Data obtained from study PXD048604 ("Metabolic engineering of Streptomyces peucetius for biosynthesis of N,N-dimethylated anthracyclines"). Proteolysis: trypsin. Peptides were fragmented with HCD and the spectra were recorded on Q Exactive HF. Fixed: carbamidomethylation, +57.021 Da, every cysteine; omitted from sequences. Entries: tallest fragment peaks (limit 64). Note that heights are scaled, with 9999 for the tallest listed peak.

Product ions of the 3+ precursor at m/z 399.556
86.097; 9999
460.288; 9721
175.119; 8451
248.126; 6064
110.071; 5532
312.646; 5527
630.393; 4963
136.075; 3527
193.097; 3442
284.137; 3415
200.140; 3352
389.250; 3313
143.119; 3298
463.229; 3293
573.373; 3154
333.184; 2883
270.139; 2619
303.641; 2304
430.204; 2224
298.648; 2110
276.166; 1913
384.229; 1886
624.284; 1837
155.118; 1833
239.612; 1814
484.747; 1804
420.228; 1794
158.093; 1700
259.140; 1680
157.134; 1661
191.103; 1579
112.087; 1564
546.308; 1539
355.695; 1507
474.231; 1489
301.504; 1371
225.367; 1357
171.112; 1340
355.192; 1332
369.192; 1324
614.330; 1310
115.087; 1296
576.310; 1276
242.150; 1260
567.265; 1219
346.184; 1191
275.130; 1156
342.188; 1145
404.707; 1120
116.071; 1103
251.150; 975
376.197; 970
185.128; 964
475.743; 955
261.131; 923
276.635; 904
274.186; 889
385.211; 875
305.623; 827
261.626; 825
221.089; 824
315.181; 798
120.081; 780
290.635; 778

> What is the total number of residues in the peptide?
Residues: 11.

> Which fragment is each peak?
175.119 is y1 +R; 276.166 is y2 +T; 389.250 is y3 +I; 460.288 is y4 +A; 573.373 is y5 +L; 630.393 is y6 +G; 384.229 is y7(2+) +H; 315.181 is b3 +TGR; 158.093 is b3(2+); 430.204 is b4 +N[+0.9840]; 567.265 is b5 +H; 284.137 is b5(2+); 624.284 is b6 +G; 312.646 is b6(2+); 369.192 is b7(2+) +L; 404.707 is b8(2+) +A; 259.140 is y2-17; 275.130 is b5-18(2+); 303.641 is b6-18(2+); 143.119 is int(GL-28); 157.134 is int(LA-28); 171.112 is int(GL); 185.128 is int(LA); 242.150 is int(GLA); 86.097 is L/I immonium; 110.071 is H immonium; 112.087 is R-17 immonium

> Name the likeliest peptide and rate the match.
{"TGRN[+0.9840]HGLAITR": "95%"}

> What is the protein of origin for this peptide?
Methionyl-tRNA formyltransferase (OGH68_30800, A0ABY6IEU9), residues 279 to 289.